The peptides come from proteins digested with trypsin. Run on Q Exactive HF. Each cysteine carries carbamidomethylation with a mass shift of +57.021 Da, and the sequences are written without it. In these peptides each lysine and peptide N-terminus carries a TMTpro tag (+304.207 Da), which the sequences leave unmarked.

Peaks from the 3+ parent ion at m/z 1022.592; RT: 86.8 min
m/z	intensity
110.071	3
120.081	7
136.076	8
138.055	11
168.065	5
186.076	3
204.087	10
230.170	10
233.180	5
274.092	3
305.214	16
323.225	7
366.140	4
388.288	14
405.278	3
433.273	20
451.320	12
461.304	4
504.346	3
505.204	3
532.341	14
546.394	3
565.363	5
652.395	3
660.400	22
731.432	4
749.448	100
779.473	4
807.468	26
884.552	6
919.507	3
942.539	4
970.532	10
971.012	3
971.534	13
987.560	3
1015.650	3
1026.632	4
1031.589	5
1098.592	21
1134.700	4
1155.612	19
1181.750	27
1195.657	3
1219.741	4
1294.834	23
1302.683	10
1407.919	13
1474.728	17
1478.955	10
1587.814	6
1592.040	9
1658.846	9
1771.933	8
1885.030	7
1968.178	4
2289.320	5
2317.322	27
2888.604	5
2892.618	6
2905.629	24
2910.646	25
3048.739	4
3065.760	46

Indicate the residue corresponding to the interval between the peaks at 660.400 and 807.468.
The difference is 147.068, which corresponds to phenylalanine (F), residue mass 147.068.

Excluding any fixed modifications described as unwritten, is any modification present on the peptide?
No reportable modification.

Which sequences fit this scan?
QVQFYQGFGDLAILKPSNK - high

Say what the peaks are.
451.320 is y1+; 565.363 is y2+; 652.395 is y3+; 749.448 is y4+; 1181.750 is y5+; 1294.834 is y6+; 1407.919 is y7+; 1478.955 is y8+; 1592.040 is y9+; 1968.178 is y13+; 433.273 is b1+; 532.341 is b2+; 660.400 is b3+; 807.468 is b4+; 970.532 is b5+; 1098.592 is b6+; 1155.612 is b7+; 1302.683 is b8+; 1474.728 is b10+; 1587.814 is b11+; 1658.846 is b12+; 1771.933 is b13+; 1885.030 is b14+; 2317.322 is b15+; 731.432 is y4-H2O+; 405.278 is a1+; 504.346 is a2+; 779.473 is a4+; 942.539 is a5+; 2289.320 is a15+; 3065.760 is prec+; 546.394 is internal-LK; 120.081 is imm(F); 136.076 is imm(Y); 305.214 is tag ion

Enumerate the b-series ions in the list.
b1, b2, b3, b4, b5, b6, b7, b8, b10, b11, b12, b13, b14 and b15.

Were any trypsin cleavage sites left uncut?
None were missed.